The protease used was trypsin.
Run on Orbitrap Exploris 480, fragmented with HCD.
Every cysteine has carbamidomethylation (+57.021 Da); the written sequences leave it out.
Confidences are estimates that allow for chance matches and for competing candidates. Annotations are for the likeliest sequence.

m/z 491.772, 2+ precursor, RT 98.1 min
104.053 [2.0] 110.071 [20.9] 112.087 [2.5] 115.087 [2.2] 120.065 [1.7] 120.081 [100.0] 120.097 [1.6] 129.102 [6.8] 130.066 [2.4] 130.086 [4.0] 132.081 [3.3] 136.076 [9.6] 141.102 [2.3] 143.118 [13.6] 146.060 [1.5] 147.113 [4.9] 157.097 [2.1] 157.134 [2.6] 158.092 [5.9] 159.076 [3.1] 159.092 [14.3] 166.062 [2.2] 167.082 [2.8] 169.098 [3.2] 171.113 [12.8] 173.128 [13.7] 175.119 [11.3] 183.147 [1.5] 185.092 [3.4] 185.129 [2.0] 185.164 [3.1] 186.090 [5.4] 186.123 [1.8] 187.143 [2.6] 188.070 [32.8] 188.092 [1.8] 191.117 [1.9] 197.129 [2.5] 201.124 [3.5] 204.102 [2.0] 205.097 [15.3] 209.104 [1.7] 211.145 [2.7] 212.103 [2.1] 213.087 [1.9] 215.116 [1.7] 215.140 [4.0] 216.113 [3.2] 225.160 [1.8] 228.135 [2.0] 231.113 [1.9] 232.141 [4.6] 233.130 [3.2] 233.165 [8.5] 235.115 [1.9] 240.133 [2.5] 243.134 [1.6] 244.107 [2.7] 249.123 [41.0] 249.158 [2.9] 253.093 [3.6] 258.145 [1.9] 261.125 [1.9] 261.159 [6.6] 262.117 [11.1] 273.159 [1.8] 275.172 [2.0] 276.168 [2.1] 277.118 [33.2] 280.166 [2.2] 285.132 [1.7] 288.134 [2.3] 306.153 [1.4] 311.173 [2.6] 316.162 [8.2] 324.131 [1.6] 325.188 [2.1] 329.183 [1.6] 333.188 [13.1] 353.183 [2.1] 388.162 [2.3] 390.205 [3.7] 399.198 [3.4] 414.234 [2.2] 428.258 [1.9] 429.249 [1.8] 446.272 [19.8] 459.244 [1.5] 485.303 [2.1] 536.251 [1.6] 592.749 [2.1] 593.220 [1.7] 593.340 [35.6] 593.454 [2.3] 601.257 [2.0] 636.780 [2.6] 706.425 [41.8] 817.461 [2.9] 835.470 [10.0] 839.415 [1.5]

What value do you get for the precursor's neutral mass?
A neutral mass of 981.529 Da follows from (m/z − 1.00728) × 2.

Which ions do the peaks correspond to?
120.081 → F immonium
706.425 → y6
249.123 → a2
593.340 → y5
277.118 → b2
446.272 → y4
333.188 → y3
175.119 → y1
835.470 → y7
233.165 → internal LF-28
316.162 → y3-17
261.159 → internal LF
158.092 → y1-17
232.141 → y2
215.140 → internal IT
390.205 → b3
159.076 → internal TG
817.461 → y7-18
187.143 → internal IT-28
197.129 → internal IT-18
112.087 → R-17 immonium
428.258 → y4-18
429.249 → y4-17
215.116 → y2-17
243.134 → internal EL

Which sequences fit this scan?
FELFITGR [very strong, 99%]

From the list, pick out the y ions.
y1, y2, y3, y4, y5, y6 and y7.

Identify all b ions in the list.
b2 and b3.

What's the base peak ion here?
m/z 120.081 is due to F immonium, that is, the immonium ion of phenylalanine.